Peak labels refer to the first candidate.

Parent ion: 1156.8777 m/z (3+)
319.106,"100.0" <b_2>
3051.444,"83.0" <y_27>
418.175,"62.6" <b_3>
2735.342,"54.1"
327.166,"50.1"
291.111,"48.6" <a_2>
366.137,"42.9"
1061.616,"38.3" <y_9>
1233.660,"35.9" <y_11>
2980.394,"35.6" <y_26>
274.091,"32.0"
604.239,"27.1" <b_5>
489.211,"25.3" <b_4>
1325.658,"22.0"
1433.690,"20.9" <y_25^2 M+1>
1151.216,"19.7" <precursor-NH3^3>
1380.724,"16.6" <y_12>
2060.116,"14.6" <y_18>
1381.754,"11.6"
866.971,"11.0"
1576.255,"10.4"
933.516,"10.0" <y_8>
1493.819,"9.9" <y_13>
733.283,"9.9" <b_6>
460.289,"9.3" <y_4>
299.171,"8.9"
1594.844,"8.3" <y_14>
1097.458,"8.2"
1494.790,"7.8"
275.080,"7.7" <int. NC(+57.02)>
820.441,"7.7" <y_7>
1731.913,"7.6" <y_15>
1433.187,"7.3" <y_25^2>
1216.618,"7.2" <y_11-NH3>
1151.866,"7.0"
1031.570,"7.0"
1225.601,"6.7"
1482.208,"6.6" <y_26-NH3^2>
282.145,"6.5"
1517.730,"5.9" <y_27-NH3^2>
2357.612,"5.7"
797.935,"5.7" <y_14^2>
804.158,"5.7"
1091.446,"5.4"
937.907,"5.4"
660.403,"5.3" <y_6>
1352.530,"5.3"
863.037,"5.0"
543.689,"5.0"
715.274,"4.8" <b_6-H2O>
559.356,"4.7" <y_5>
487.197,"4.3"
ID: (+57.02)-TC(+57.02)VADESAENC(+57.02)DKSLHTLFGDKLC(+57.02)TVATLR (0.90)
Mods: carbamidomethylation on the N-terminus, carbamidomethylation on C2, carbamidomethylation on C11 and carbamidomethylation on C24
Calculated monoisotopic mass: 3467.6119 Da
Explained intensity: 66%
Cleavages seen: 17 of 29
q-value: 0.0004
Protein match: Albumin (ALB, P02768)
Residues: 76-105
Precursor neutral mass: 3467.611 Da

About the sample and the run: The biological material was derived from Homo sapiens. Sample details: material: cerebrospinal fluid. Protease: trypsin. Source instrument: Q Exactive. Fragments with a clear isotope pattern were recalculated as singly charged ions.